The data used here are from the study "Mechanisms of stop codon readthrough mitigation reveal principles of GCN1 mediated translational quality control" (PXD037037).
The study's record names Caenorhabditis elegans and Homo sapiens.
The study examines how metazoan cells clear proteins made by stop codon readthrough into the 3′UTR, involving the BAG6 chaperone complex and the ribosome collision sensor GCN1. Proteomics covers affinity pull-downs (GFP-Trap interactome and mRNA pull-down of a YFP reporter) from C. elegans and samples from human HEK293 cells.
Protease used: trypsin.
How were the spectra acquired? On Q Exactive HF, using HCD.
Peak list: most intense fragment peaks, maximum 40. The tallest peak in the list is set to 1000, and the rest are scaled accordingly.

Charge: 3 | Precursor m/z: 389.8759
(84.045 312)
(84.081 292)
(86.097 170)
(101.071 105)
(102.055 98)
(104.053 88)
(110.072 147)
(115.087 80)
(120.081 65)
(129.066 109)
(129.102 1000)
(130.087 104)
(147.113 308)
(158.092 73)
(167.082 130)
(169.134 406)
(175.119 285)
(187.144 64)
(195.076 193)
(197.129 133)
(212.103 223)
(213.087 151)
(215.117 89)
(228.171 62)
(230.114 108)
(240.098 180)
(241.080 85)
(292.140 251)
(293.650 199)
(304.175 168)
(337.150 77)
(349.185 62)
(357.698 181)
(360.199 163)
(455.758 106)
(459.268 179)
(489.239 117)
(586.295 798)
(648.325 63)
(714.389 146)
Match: QEPVKPEQGR - 0.99
Molecular formula: C49H82N16O17; Calculated mass: 1166.6044 Da; Precursor mass error: +1.3 ppm; Cleavages seen: 6 of 9; Protein: Ras-like GTP-binding protein rhoA (rho-1, Q22038); Position in protein: 136-145; Species: Caenorhabditis elegans
Ion assignments: 175.12 = y1, 360.20 = y3, 489.24 = y4, 586.30 = y5, 293.65 = y5++, 714.39 = y6, 357.70 = y6++, 455.76 = y8++, 304.18 = y8+++, 158.09 = y1-NH3, 349.19 = y6-NH3++, 240.10 = b2-H2O, 241.08 = b2-NH3, 337.15 = b3-H2O, 101.07 = a1, 230.11 = a2, 84.05 = Imm-E-H2O, 84.08 = Imm-K-NH3, 102.06 = Imm-E